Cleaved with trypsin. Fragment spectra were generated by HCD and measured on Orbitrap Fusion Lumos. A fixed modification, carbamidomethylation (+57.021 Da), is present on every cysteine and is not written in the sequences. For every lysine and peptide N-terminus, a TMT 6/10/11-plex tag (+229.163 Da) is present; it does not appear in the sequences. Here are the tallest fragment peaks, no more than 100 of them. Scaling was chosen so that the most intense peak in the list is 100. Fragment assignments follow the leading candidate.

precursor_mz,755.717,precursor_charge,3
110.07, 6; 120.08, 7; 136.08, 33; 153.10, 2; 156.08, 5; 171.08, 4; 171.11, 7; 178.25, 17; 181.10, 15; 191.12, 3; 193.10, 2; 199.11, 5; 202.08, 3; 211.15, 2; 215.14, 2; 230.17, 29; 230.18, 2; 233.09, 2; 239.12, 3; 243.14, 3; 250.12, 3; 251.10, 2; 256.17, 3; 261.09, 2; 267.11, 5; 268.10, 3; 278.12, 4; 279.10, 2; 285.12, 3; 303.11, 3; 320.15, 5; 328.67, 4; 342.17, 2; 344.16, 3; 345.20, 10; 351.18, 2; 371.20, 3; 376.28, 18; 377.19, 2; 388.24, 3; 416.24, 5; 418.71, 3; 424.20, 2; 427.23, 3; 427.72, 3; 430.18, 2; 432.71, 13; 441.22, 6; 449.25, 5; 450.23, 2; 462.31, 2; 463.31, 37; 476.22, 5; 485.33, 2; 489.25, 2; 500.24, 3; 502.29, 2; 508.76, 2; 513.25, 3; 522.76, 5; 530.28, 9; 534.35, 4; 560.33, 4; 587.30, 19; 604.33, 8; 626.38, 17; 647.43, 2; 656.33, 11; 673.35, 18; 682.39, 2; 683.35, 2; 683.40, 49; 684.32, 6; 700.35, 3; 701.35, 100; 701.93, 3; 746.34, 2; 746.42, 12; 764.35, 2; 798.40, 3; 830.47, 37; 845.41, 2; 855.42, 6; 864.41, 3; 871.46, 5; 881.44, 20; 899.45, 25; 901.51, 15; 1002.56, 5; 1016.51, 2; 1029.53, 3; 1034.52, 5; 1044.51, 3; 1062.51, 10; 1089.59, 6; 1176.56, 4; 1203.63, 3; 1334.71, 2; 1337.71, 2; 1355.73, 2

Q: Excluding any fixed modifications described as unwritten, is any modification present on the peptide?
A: Nope.

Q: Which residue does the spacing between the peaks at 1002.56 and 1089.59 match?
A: Delta = 87.03; match: serine (S) (residue mass 87.03).

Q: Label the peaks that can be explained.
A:
* 701.35 = b5+
* 683.40 = y4+
* 463.31 = y2+
* 830.47 = y5+
* 136.08 = immonium Y
* 230.17 = intact tag
* 899.45 = b7+
* 881.44 = b7-H2O+
* 587.30 = b4+
* 673.35 = a5+
* 376.28 = y1+
* 626.38 = y3+
* 901.51 = y6+
* 181.10 = internal PT-H2O
* 345.20 = b1+
* 1062.51 = b8+
* 530.28 = b3+
* 171.11 = internal PT-CO
* 120.08 = immonium F
* 684.32 = b5-NH3+
* 1089.59 = y8+
* 416.24 = b2+
* 1034.52 = a8+
* 871.46 = a7+
* 1002.56 = y7+
* 199.11 = internal PT
* 476.22 = internal NPTY
* 1176.56 = b9+
* 278.12 = internal YN
* 513.25 = b3-NH3+
* 1203.63 = y9+
* 388.24 = a2+
* 202.08 = internal NS
* 1044.51 = b8-H2O+
* 250.12 = internal YN-CO
* 798.40 = b6+
* 251.10 = internal YS
* 233.09 = internal YS-H2O
* 502.29 = a3+

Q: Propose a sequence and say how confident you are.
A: {"DANGNPTYNSTAFGYSK": 0.99}